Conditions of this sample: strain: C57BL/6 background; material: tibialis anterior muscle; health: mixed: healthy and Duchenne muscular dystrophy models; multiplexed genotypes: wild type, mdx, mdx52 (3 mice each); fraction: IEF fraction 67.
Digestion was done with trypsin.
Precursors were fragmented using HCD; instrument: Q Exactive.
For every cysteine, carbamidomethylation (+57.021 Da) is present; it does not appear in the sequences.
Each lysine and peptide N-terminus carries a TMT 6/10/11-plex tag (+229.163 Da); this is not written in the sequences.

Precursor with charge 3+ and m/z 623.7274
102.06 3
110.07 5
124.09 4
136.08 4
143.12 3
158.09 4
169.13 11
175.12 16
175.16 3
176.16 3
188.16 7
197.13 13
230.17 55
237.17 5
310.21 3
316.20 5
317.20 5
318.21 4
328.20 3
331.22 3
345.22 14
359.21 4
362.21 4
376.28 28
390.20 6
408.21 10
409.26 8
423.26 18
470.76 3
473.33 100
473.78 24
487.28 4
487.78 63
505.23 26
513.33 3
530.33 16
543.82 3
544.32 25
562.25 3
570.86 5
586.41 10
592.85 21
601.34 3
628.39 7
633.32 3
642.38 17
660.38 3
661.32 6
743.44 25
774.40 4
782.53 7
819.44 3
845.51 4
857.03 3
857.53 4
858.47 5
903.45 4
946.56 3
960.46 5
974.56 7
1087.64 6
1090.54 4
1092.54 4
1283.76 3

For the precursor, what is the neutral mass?
1868.160 Da, which is the difference m/z − 1.00728 multiplied by 3.

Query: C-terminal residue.
Lysine [K].

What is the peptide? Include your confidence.
EKEELPVIPK, high

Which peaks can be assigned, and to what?
  102.06 imm E
  169.13 internal PV-CO
  197.13 internal PV
  230.17 cleaved tag
  237.17 y2++
  310.21 internal LPV
  331.22 a1
  359.21 b1
  376.28 y1
  423.26 b3++
  473.33 y2
  487.78 b4++
  544.32 b5++
  586.41 y3
  592.85 b6++
  642.38 b7++
  782.53 y5
  845.51 b3
  946.56 a4
  974.56 b4
  1087.64 b5
  1283.76 b7

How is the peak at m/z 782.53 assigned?
Identity of m/z 782.53: y5 - the last 5 residues (PVIPK), charge 1+.